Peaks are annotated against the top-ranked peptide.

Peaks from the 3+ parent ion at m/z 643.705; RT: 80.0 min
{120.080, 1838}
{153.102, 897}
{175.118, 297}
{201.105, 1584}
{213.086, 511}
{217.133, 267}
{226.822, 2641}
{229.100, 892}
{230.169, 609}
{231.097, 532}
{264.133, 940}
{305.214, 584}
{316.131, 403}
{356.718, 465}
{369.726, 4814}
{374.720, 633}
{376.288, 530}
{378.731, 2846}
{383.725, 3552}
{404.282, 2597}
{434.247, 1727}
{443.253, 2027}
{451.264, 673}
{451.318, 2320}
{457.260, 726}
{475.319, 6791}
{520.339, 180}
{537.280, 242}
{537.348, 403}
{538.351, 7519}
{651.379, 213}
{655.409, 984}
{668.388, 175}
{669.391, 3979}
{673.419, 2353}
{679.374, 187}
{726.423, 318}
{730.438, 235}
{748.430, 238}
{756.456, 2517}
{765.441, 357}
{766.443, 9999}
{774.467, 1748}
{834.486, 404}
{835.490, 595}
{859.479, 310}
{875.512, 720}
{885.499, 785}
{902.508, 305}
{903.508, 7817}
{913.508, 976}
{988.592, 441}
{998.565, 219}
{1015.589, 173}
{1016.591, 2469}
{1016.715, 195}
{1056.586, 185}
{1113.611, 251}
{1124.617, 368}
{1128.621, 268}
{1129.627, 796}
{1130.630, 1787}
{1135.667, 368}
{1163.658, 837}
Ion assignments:
y1 +K[+304.2071]: 451.318
y2 +S: 538.351
y3 +M: 669.391
y4 +P: 766.443
y4^2+: 383.725
y5 +F: 913.508
y5^2+: 457.260
y9^2+: 679.374
b1 +[+304.2071]-V: 404.282
b2 +A: 475.319
b4 +PT: 673.419
b5 +T: 774.467
b6 +E: 903.508
b7 +L: 1016.591
b8 +F: 1163.658
y2-H2O: 520.339
y3-H2O: 651.379
y4-H2O: 748.430
y4-H2O^2+: 374.720
b4-H2O: 655.409
b5-H2O: 756.456
b6-H2O: 885.499
a1: 376.288
a6: 875.512
a7: 988.592
a8: 1135.667
internal PM-CO: 201.105
internal TE-H2O: 213.086
internal PM: 229.100
internal TE: 231.097
internal PMS: 316.131
immonium F: 120.080
whole tag: 305.214
Best match: [+304.2071]-VAPTTELFPMSK[+304.2071]
Assignment confidence: 99%
Calculated monoisotopic mass: 1928.0938 Da; Matched intensity: 72%; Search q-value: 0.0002; Neutral mass: 1928.093 Da; Order taken from the database: none

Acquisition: Proteolytic enzyme: trypsin. Analysis was carried out on Orbitrap Fusion Lumos.